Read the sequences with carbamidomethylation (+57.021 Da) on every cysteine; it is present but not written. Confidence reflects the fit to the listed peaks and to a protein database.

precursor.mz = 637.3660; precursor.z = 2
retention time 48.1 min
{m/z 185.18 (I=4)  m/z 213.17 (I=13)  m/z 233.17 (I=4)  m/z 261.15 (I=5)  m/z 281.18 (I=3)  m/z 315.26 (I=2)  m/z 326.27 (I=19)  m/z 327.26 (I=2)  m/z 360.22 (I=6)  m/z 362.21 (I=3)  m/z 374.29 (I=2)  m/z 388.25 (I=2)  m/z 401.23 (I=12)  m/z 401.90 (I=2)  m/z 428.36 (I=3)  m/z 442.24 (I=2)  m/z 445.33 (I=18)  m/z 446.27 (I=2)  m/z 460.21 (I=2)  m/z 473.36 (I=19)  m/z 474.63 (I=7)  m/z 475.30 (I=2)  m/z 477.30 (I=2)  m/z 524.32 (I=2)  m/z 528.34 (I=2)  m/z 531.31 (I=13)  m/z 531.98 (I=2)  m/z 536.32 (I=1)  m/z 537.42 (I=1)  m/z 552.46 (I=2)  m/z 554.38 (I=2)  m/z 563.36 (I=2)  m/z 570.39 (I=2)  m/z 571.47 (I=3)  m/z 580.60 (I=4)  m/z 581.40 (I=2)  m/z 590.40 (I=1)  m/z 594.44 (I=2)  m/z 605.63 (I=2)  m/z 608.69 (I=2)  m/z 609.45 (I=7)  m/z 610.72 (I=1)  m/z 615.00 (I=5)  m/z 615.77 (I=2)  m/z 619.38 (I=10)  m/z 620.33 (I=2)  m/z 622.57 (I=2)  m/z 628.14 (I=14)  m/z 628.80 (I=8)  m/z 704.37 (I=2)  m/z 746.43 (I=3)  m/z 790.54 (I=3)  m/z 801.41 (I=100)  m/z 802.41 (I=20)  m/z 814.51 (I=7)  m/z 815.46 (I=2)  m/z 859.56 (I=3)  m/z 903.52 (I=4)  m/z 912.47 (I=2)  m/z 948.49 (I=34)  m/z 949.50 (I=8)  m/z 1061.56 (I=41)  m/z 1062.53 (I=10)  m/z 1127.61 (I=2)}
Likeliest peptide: LVLFPNIDAGSK 0.99
Molecular formula: C59H96N14O17
Monoisotopic mass: 1272.7078 Da
Precursor mass error: +7.6 ppm
Explained intensity: 71%
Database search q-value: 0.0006
Cleavage: one end was not made by the enzyme
Order taken from the database: L1-V2, N6-I7, A9-S11
Labelled peaks:
- 801.41: y8
- 1061.56: y10
- 948.49: y9
- 802.41: y8 13C
- 473.36: b4
- 326.27: b3
- 445.33: a4
- 628.14: parent-H2O++
- 213.17: b2
- 531.31: y10++
- 401.23: y8++
- 1062.53: y10 13C
- 949.50: y9 13C
- 185.18: a2
- 362.21: y4
- 704.37: y7
- 912.47: b8
- 477.30: y5
- 570.39: b5
- 1127.61: b11

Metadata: Recorded for this sample: run type: standard; material: synthetic tryptic peptide pool. Tandem mass spectra were obtained on Orbitrap Fusion ETD by means of CID fragmentation. MS2 resolution: low (0.5 m/z tolerance). These are synthetic peptides, not a digest.